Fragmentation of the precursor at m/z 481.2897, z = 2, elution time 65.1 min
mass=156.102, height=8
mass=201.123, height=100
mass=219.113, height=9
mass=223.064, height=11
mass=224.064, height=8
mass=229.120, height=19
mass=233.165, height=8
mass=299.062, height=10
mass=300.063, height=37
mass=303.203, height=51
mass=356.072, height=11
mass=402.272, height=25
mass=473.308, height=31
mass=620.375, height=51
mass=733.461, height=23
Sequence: DIIFAVK(fo)K (confidence 80%) / DIIFAVKK(fo) (confidence 10%)
These differ only in where the modification sits.
From protein: Pyruvate dehydrogenase E1 component subunit beta, mitochondrial (Pdhb, Q9D051); Protein positions: 348-355; Taxon: Mus musculus; Observed mass: 960.565 Da
Identified fragments for the first candidate: 201.123: a2, 219.113: internal FA, 229.120: b2, 303.203: y2, 402.272: y3, 473.308: y4, 620.375: y5, 733.461: y6

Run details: The sample originates from Mus musculus. Laser microdissection of type I and II soleus fiber sarcoplasm; formic acid lysis, reduction/alkylation, tryptic digestion; ~200 ng peptides on UltiMate 3000 nano LC coupled to Q Exactive, label-free DDA; Mascot search, spectral counting. Conditions of this sample: material: soleus muscle fiber sarcoplasm, laser-microdissected; extract: tryptic digest. The enzyme used for digestion was trypsin. Acquisition instrument: Q Exactive.